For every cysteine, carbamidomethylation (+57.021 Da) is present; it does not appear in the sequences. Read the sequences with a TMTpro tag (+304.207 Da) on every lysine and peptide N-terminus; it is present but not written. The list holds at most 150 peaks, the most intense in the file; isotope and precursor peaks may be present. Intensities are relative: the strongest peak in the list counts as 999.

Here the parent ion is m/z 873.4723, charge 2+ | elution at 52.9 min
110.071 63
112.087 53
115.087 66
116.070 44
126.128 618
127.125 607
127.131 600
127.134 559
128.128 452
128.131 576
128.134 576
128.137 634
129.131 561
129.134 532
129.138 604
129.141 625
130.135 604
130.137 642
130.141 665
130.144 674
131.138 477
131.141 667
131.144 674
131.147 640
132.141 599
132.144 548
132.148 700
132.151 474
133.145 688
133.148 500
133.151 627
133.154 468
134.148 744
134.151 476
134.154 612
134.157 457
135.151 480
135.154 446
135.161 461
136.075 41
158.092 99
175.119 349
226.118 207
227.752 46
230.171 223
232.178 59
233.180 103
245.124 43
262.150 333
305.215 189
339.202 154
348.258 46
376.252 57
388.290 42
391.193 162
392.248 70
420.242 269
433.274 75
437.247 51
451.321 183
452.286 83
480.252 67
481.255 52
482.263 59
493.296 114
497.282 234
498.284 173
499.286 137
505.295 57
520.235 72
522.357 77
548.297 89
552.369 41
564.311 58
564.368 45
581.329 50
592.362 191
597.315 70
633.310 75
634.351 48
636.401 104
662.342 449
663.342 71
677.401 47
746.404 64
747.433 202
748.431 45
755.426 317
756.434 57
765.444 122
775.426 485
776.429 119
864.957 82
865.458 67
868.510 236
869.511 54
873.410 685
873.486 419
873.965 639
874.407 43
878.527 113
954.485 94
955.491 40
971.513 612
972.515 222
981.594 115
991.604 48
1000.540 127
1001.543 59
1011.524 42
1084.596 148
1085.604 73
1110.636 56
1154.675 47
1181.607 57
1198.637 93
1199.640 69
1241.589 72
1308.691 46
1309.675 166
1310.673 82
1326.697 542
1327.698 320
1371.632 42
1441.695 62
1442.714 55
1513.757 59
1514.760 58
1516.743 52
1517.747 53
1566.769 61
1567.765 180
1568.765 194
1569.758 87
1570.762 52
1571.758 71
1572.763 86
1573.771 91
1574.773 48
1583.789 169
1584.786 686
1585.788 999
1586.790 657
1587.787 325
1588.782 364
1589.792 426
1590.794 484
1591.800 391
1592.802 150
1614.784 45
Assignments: 175.119: y1; 262.150: y2; 391.193: y3; 520.235: y4; 746.404: y6; 971.513: y8; 1084.596: y9; 1198.637: y10; 1326.697: y11; 420.242: b1; 548.297: b2; 662.342: b3; 775.426: b4; 1000.540: b6; 158.092: y1-NH3; 245.124: y2-NH3; 954.485: y8-NH3; 1181.607: y10-NH3; 1308.691: y11-H2O; 1309.675: y11-NH3; 392.248: a1; 634.351: a3; 747.433: a4; 864.957: p-NH3²⁺; 339.202: LPQ internal; 452.286: LPQI internal; 581.329: PQILE internal; 112.087: Imm-R-NH3; 305.215: cleaved tag; 126.128: reporter ion; 127.125: reporter ion; 127.131: reporter ion; 127.134: reporter ion; 128.128: reporter ion; 128.131: reporter ion; 128.134: reporter ion; 128.137: reporter ion; 129.131: reporter ion; 129.134: reporter ion; 129.138: reporter ion; 129.141: reporter ion; 130.135: reporter ion; 130.137: reporter ion; 130.141: reporter ion; 130.144: reporter ion; 131.138: reporter ion; 131.141: reporter ion; 131.144: reporter ion; 131.147: reporter ion; 132.141: reporter ion; 132.144: reporter ion; 132.148: reporter ion; 132.151: reporter ion; 133.145: reporter ion; 133.148: reporter ion; 133.151: reporter ion; 133.154: reporter ion; 134.148: reporter ion; 134.151: reporter ion; 134.154: reporter ion; 134.157: reporter ion; 135.151: reporter ion; 135.154: reporter ion; 135.161: reporter ion; 663.342: b3 iso1; 748.431: a4 iso1; 776.429: b4 iso1; 865.458: p-NH3²⁺ iso1; 955.491: y8-NH3 iso1; 972.515: y8 iso1; 1001.543: b6 iso1; 1085.604: y9 iso1; 1199.640: y10 iso1; 1310.673: y11-NH3 iso1; 1327.698: y11 iso1
Peptide call: DQNLPQILEESR
Certainty: high, 99%
Mods: only the fixed ones
Elemental formula: C68[13C]7H125N19[15N]2O26
Monoisotopic mass: 1744.9280 Da
Precursor mass error: +1.2 ppm
Matched intensity: 69%
Bonds covered: 9 of 11
Species: Homo sapiens
Residues whose order the peaks leave open: P5-Q6

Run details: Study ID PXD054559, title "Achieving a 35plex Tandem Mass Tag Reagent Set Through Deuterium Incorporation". The sample derives from Homo sapiens. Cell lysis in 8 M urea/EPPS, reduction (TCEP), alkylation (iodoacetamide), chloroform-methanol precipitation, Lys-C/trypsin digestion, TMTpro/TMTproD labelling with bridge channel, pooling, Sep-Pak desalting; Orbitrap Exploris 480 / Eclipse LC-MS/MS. Conditions of this sample: material: cells. enzyme=trypsin. These are HCD spectra.